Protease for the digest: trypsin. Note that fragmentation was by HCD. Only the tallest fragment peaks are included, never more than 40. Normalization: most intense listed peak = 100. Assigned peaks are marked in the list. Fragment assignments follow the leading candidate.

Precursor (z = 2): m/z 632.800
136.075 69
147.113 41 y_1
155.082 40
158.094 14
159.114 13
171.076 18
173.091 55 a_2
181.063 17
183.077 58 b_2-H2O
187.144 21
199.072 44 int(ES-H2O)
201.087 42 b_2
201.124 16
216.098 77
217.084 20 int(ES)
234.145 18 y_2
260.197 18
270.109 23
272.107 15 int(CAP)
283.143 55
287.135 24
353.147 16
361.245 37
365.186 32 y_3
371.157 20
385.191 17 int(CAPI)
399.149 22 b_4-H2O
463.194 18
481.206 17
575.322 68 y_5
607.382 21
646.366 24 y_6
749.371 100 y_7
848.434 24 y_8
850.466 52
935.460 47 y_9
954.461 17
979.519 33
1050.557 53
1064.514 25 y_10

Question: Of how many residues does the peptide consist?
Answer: Length: 12 residues.

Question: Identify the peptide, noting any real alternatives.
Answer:
  EAESVCAPIMSK - 0.99

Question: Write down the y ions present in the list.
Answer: y1, y2, y3, y5, y6, y7, y8, y9 and y10.